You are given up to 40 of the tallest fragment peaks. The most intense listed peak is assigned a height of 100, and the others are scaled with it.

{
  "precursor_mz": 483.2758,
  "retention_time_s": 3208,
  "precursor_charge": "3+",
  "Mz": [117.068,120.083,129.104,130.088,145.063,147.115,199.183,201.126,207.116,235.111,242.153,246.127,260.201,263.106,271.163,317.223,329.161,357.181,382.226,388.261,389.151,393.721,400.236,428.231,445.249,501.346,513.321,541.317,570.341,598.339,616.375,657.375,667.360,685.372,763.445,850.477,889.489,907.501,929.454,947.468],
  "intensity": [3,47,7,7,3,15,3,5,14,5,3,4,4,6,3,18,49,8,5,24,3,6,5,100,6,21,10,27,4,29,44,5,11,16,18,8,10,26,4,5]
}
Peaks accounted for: b4 at 428.231, b3 at 329.161, imm(F) at 120.083, y6 at 616.375, b6 at 598.339, b5 at 541.317, y9 at 907.501, y4 at 388.261, y5 at 501.346, y7 at 763.445, y3 at 317.223, b7 at 685.372, y1 at 147.115, internal SF-CO at 207.116, b7-H2O at 667.360, a5 at 513.321, y9-H2O at 889.489, y8 at 850.477, internal DIAG at 357.181, y1-H2O at 129.104, y1-NH3 at 130.088, y9-H2O++ at 445.249, internal FD at 263.106, a7 at 657.375, a4 at 400.236, internal SF at 235.111, b9 at 947.468, y7++ at 382.226, b9-H2O at 929.454, a6 at 570.341, y2 at 260.201, internal GS at 145.063, b5++ at 271.163, internal GS-CO at 117.068, internal IAG at 242.153
Proposed peptides:
* RGDVLGSFDIAGIK	99%
Modified residues: none | Monoisotopic mass: 1446.7831 Da | Mass error: +15.5 ppm | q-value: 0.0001 | Order not fixed by the main ion series: R1-D3

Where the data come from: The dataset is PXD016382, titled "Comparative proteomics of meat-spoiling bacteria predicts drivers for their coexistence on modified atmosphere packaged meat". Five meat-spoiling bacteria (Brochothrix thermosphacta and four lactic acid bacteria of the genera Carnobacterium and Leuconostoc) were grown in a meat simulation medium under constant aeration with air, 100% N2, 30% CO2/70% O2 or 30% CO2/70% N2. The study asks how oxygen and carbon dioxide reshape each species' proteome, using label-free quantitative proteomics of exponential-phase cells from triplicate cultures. The sample: material: bacterial cells; medium: meat simulation medium; time: exponential growth phase. Digestion protease: trypsin. Mass spectrometer: Q Exactive HF-X. Fragmentation method: HCD.